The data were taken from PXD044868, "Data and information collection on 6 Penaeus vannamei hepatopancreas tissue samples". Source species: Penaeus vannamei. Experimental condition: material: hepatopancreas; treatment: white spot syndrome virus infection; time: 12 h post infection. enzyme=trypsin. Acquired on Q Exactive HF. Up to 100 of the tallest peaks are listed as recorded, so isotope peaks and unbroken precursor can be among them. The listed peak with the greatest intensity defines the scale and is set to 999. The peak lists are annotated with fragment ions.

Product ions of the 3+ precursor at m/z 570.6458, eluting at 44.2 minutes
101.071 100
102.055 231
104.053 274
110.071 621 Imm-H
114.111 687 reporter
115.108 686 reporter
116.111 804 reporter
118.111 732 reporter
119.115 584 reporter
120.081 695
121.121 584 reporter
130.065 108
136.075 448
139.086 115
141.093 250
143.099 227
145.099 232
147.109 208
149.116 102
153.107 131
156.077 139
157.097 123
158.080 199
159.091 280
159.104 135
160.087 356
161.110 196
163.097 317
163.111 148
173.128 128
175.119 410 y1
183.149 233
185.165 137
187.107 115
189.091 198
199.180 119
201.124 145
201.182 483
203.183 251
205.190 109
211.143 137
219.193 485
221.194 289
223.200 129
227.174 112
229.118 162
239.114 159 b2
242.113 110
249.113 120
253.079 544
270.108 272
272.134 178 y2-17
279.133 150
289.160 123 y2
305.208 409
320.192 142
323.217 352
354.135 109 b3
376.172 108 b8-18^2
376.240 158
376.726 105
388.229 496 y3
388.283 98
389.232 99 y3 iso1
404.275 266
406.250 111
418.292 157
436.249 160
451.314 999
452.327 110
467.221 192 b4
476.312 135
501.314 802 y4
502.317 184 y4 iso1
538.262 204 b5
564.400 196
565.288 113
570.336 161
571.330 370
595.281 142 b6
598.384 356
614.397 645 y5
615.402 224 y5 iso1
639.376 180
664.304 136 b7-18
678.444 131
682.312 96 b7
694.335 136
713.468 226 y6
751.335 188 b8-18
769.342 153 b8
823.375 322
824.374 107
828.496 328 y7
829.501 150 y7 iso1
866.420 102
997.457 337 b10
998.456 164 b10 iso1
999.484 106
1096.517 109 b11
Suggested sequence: HTDLAGSSLDVILVNR - near certain, 99%
Chemical formula: C73H124N22O25
Theoretical neutral mass: 1708.9108 Da
Error: +2.8 ppm
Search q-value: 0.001
Protein's organism: Penaeus vannamei